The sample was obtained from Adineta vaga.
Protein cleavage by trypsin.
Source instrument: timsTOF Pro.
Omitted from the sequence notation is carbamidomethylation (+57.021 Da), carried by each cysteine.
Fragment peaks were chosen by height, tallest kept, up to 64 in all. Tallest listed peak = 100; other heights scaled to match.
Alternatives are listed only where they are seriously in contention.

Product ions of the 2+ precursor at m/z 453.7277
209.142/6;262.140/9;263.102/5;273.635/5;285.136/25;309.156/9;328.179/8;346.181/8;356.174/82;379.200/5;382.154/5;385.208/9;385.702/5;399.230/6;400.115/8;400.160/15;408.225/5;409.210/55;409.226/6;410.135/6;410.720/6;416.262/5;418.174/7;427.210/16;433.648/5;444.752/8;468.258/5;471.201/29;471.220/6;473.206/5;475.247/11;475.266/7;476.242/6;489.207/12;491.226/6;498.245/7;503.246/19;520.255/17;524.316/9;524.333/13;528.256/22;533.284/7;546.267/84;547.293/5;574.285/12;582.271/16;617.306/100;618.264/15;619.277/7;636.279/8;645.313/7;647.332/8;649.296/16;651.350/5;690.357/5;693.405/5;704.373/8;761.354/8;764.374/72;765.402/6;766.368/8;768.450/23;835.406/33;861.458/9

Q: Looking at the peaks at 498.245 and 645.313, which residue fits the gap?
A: A residue mass of 147.068, that of phenylalanine (F), matches the observed gap of 147.068.

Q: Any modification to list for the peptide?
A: Negative.

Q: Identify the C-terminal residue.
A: K = lysine.

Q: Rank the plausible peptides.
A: AAFAHFDK
Estimated confidence: 0.99

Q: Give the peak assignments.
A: y_5 at 617.306 | y_4 at 546.267 | internal FAH at 356.174 | y_6 at 764.374 | y_3 at 409.210 | y_7 at 835.406 | internal AHFD at 471.201 | internal HF at 285.136 | y_4-H2O at 528.256 | internal AFAH at 427.210 | internal HFD at 400.160 | y_5++ at 309.156 | y_2 at 262.140 | b_6 at 645.313 | b_5 at 498.245 | y_4++ at 273.635 | internal FD at 263.102

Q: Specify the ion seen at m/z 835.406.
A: m/z 835.406 = y_7; the last 7 residues (AFAHFDK), charge 1+.